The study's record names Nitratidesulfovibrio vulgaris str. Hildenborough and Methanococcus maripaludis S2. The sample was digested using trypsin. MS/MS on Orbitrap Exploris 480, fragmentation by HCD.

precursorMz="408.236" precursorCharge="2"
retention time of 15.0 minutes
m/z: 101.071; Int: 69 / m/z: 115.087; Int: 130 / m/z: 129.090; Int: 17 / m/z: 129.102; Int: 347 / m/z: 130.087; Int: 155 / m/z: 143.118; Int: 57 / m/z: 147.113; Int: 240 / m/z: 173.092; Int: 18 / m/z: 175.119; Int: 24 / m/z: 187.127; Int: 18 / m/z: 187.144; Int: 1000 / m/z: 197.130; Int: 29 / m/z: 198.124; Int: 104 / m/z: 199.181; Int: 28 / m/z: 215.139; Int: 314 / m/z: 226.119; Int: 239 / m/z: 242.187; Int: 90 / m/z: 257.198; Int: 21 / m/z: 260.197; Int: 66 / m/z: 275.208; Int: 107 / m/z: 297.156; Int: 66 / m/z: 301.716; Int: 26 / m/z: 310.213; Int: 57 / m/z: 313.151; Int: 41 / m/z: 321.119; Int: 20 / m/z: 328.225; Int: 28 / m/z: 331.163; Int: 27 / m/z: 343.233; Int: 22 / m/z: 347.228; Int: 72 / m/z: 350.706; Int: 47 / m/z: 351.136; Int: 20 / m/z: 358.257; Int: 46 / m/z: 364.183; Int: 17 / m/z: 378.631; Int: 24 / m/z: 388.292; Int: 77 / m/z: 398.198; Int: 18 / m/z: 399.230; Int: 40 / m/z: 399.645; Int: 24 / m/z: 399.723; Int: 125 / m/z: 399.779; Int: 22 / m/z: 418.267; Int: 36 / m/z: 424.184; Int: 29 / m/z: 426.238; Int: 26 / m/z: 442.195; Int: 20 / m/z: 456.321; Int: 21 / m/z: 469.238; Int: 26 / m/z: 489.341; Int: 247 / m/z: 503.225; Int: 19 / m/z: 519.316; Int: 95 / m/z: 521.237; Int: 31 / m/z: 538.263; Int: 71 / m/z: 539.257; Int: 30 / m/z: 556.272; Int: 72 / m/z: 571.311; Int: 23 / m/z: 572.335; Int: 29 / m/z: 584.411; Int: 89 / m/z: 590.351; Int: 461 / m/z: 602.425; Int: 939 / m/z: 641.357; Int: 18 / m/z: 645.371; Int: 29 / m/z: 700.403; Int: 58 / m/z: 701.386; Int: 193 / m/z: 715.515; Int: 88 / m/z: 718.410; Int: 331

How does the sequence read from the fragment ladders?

Precursor m/z 408.236 at 2+ works out to 814.457 Da neutral mass.

Beginning at water plus a proton (19.018), read the y ions from the C-terminus:
y1 147.113: +128.095 = K
y2 260.197: +113.084 = L/I
y3 347.228: +87.031 = S
y4 418.267: +71.039 = A
y5 519.316: +101.049 = T
y6 590.351: +71.035 = A
y7 718.410: +128.059 = Q
From the end of the y ladder to the whole peptide (MH+): 97.05 = P

b series, N-terminal end first, starting from the mass of a proton (1.007):
b2 226.119: +225.112 = a gap that fits P + Q (order open)
b3 297.156: +71.037 = A
b5 469.238: +172.082 = a gap that fits A + T (order open)
b6 556.272: +87.034 = S
Gap from the last b ion to MH+ - H2O: 241.18 = a gap that fits K + L/I (order open)

The peptide that matches is PQATASIK, with a calculated mass of 814.455 Da. Note that the steps do not separate L from I.

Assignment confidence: near certain
What each peak is: 101.071 -> imm(Q); 129.102 -> y1-H2O; 130.087 -> y1-NH3; 147.113 -> y1; 198.124 -> a2; 226.119 -> b2; 242.187 -> y2-H2O; 260.197 -> y2; 297.156 -> b3; 331.163 -> int. ATAS; 347.228 -> y3; 350.706 -> y7-H2O²⁺; 399.230 -> precursor-H2O²⁺; 399.723 -> precursor-NH3²⁺; 418.267 -> y4; 469.238 -> b5; 519.316 -> y5; 538.263 -> b6-H2O; 556.272 -> b6; 572.335 -> y6-H2O; 590.351 -> y6; 700.403 -> y7-H2O; 701.386 -> y7-NH3; 718.410 -> y7